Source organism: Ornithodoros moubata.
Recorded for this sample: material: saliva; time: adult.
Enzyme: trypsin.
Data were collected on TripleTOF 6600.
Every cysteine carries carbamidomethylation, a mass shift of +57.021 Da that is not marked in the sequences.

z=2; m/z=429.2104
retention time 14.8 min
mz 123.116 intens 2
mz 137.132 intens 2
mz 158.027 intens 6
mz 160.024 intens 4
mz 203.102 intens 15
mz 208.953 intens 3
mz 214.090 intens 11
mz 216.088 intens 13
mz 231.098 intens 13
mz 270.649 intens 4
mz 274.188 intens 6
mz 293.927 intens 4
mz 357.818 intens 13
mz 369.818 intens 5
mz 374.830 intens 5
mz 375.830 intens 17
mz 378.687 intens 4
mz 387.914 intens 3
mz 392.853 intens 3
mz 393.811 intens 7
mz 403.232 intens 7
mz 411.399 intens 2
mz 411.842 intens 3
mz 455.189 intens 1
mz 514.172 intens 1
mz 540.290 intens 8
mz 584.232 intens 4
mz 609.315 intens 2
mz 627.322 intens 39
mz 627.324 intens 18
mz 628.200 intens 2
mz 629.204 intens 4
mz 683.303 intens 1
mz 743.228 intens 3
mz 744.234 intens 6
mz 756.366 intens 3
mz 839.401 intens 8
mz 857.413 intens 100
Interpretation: TESHEVR, probability 0.99
Elemental formula: C34H56N12O14 | Precursor mass error: +2.7 ppm | Intensity explained: 59% | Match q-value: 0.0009 | Protein's organism: Ornithodoros moubata | Observed mass: 856.406 Da | Residues the ladder does not order: none
Peaks accounted for: 857.413 parent, 627.322 y5, 203.102 a2, 231.098 b2, 540.290 y4, 403.232 y3, 274.188 y2, 378.687 y6^2, 584.232 b5, 270.649 y4^2, 756.366 y6, 609.315 y5-18, 455.189 b4, 683.303 b6